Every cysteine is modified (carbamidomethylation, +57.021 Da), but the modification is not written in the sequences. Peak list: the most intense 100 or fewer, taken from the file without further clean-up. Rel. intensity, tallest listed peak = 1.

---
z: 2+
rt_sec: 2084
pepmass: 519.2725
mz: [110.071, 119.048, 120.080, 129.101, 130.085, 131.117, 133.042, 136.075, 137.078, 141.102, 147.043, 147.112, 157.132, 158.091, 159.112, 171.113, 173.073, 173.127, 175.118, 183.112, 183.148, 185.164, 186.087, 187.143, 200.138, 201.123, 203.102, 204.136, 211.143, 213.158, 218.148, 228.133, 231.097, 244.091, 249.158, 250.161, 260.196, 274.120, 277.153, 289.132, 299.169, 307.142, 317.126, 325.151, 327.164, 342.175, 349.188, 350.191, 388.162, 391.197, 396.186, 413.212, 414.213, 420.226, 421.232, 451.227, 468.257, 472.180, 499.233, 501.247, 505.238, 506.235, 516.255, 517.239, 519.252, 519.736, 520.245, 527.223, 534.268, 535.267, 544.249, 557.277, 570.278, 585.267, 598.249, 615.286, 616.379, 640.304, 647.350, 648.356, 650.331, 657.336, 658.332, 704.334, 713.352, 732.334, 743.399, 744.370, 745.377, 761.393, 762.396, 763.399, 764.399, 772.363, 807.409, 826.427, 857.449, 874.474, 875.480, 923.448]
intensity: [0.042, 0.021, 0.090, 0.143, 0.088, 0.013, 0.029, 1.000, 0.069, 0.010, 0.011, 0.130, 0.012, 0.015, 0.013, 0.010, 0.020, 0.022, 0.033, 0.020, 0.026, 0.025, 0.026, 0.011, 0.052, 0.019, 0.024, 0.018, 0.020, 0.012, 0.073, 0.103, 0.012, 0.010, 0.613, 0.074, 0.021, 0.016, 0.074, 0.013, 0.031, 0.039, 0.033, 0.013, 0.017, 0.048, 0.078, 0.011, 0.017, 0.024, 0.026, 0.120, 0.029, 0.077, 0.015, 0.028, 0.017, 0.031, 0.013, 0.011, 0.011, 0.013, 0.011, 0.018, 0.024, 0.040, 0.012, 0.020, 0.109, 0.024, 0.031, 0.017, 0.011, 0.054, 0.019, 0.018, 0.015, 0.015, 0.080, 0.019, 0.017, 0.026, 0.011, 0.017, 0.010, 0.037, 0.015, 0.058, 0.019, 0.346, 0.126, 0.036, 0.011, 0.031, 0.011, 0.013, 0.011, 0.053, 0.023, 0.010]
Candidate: YINLNAMAK (0.99)
Elemental formula: C46H76N12O13S; Theoretical neutral mass: 1036.5376 Da; Mass error: -6.8 ppm; Matched intensity: 76%; Cleavages seen: 8 of 8
Explained peaks: 129.10 is y1-H2O, 130.09 is y1-NH3, 136.08 is imm(Y), 137.08 is imm(Y) M+1, 147.11 is y1, 158.09 is int NA-CO, 186.09 is int NA, 200.14 is y2-H2O, 201.12 is y2-NH3, 218.15 is y2, 228.13 is int IN, 249.16 is a2, 250.16 is a2 M+1, 274.12 is int AMA, 277.15 is b2, 299.17 is int LNA, 317.13 is int NAM, 342.18 is int NLN, 349.19 is y3, 350.19 is y3 M+1, 388.16 is int NAMA, 391.20 is b3, 413.21 is int NLNA, 414.21 is int NLNA M+1, 420.23 is y4, 421.23 is y4 M+1, 517.24 is y5-NH3, 534.27 is y5, 535.27 is y5 M+1, 647.35 is y6, 648.36 is y6 M+1, 744.37 is y7-NH3, 745.38 is y7-NH3 M+1, 761.39 is y7, 762.40 is y7 M+1, 763.40 is y7 M+2, 764.40 is y7 M+3, 857.45 is y8-NH3, 874.47 is y8, 875.48 is y8 M+1

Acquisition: Proteins were proteolysed with trypsin. Fragmentation: HCD; instrument: Orbitrap Exploris 480.